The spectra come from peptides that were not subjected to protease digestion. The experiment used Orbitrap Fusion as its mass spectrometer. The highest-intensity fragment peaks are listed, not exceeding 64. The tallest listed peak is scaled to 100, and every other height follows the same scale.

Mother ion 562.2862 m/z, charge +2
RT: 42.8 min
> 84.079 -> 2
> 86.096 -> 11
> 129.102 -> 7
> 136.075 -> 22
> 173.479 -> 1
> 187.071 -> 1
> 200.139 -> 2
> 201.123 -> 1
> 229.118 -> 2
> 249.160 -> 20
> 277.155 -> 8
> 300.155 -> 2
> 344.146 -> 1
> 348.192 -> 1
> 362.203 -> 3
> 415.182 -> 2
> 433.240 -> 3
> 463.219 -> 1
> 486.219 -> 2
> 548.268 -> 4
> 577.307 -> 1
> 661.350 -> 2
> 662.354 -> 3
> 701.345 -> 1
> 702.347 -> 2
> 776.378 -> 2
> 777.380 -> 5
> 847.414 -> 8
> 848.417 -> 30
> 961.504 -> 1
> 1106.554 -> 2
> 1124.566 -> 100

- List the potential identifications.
  YIADLDAKSGA, 99%

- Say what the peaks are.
    362.203 y4
  433.240 y5
  548.268 y6
  661.350 y7
  776.378 y8
  847.414 y9
  277.155 b2
  348.192 b3
  463.219 b4
  249.160 a2
  300.155 internal-IAD
  344.146 internal-DLD
  415.182 internal-ADLD
  86.096 immonium L/I
  136.075 immonium Y